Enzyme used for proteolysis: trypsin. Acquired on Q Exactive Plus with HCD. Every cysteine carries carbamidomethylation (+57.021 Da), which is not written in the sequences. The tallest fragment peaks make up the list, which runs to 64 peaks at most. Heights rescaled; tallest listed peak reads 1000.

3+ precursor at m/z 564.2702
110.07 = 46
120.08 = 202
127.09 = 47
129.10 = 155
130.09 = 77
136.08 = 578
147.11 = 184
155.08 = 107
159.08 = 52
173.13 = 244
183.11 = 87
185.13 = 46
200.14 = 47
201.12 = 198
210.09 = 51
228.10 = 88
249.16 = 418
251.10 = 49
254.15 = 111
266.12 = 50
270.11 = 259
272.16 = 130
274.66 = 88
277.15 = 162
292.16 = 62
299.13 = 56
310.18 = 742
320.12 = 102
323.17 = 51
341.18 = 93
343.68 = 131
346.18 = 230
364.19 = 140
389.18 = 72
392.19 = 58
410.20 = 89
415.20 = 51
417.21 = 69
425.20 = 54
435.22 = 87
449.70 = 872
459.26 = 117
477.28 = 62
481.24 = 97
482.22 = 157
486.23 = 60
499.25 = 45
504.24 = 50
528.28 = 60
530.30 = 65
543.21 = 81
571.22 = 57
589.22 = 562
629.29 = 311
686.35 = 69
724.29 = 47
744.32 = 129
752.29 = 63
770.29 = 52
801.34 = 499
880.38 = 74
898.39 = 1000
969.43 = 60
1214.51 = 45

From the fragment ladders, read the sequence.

The precursor's neutral mass is 1689.789 Da, given m/z 564.2702 and charge 3+.

y series, C-terminal end first, starting from the mass of water plus a proton (19.018):
y1 147.11: +128.09 = K
y2 310.18: +163.07 = Y
y3 425.20: +115.02 = D
y4 482.22: +57.02 = G
y5 629.29: +147.07 = F
y6 744.32: +115.03 = D
y7 801.34: +57.02 = G
y8 898.39: +97.05 = P
y9 969.43: +71.04 = A
Intact peptide (MH+) less the final y ion: 721.37 = an open gap

b ladder as read from the N-terminus, with a proton (1.007) as the base:
b2 277.15: +276.14 = possibly L/I + Y
b3 364.19: +87.04 = S

Given the precursor mass, the b ion at 364.19 and the y ion at 969.43 break bonds that are 358.18 apart: an open gap

These steps get as far as [gap 276.14]S[gap 358.18]APGDFGDYK, leaving the gaps open.

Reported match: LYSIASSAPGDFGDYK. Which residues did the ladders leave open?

276.14: LY, 276.147 by calculation
358.18: IASS, 358.185 by calculation
Its calculated mass is 1689.789 Da, and the precursor gives 1689.789.

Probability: 0.99
Fragment annotation: imm(F) = 120.08; internal PG-CO = 127.09; y1-H2O = 129.10; y1-NH3 = 130.09; imm(Y) = 136.08; y1 = 147.11; internal PG = 155.08; internal AS = 159.08; internal SI-CO = 173.13; internal SI-H2O = 183.11; internal IA = 185.13; internal SI = 201.12; a2 = 249.16; internal YS = 251.10; internal SIA-H2O = 254.15; internal PGD = 270.11; internal SIA = 272.16; b2 = 277.15; y2-H2O = 292.16; y2 = 310.18; internal GDF = 320.12; b3-H2O = 346.18; b3 = 364.19; y3 = 425.20; internal YSIA = 435.22; y8^2 = 449.70; b4-H2O = 459.26; y4 = 482.22; b5-H2O = 530.30; internal PGDFGD = 589.22; y5 = 629.29; y6 = 744.32; y7 = 801.34; y8-H2O = 880.38; y8 = 898.39; y9 = 969.43